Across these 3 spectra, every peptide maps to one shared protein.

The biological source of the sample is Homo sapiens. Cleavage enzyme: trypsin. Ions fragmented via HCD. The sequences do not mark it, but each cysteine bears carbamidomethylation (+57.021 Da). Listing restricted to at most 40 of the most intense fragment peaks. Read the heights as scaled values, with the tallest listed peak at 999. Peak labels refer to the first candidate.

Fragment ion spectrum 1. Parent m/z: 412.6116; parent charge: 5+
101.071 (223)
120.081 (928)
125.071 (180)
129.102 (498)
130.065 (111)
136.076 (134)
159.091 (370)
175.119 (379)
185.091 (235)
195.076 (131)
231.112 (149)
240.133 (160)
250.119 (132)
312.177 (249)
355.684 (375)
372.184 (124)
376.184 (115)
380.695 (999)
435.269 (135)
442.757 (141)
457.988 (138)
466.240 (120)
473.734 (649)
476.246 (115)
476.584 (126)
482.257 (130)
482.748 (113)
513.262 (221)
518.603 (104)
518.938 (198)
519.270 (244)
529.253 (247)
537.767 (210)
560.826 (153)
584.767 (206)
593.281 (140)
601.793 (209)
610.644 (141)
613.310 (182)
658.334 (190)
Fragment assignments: imm Q (101.071), imm F (120.081), imm Y (136.076), imm W (159.091), y1+ (175.119), a2+ (185.091), b2-H2O+ (195.076), y2+ (312.177), y5-NH3++ (372.184), y5++ (380.695), y6++ (473.734), y7-NH3++ (529.253), y7++ (537.767), y8-NH3++ (593.281), y8++ (601.793), y9++ (658.334)
ID: DPQFQKLQQWYREHR (0.99)

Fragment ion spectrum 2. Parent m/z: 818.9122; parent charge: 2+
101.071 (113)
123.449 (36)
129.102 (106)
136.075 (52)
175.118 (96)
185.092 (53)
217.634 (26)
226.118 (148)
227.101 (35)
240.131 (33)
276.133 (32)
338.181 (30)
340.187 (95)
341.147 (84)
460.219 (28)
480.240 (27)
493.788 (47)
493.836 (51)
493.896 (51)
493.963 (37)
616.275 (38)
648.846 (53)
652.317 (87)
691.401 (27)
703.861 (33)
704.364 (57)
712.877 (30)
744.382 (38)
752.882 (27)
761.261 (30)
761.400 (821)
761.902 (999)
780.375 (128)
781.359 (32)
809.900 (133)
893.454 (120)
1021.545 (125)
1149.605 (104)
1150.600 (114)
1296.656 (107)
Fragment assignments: imm Q (101.071), imm Y (136.075), y1+ (175.118), a2+ (185.092), internal PQ (226.118), internal QF (276.133), y2+ (338.181), b3+ (341.147), b5+ (616.275), y9++ (648.846), y4+ (652.317), y10-NH3++ (704.364), y10++ (712.877), b6+ (744.382), y11-NH3++ (752.882), y11++ (761.400), y11++ isotope (761.902), y5+ (780.375), prec-H2O++ (809.900), y6+ (893.454), y7+ (1021.545), y8+ (1149.605), y8+ isotope (1150.600)
ID: DPQFQKLQQWYR (0.99)

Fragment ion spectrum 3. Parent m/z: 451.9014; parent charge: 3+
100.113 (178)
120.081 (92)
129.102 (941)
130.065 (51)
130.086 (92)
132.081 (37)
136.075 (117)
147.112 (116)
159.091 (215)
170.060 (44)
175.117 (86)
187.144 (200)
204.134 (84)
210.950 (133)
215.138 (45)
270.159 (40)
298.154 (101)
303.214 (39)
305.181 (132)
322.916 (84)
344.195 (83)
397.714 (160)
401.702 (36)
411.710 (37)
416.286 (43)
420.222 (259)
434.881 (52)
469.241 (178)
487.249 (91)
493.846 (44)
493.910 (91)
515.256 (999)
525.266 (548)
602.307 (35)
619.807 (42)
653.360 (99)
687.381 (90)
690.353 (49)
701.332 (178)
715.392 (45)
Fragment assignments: b2-NH3++ (120.081), y1-H2O+ (129.102), y1-NH3+ (130.086), imm Y (136.075), y1+ (147.112), imm W (159.091), y2+ (204.134), y3+ (305.181), y7-NH3++ (411.710), y7++ (420.222), b5+ (515.256), y5+ (525.266), y6+ (653.360), b6+ (701.332)
ID: VRSGDWKGYTGK (0.99)

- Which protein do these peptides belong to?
  Glucose-6-phosphate isomerase (GPI, P06744).

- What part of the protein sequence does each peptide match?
  DPQFQKLQQWYR (7-18), DPQFQKLQQWYREHR (7-21), VRSGDWKGYTGK (136-147).

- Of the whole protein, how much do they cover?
  Out of 558 residues, 27; that is 5%.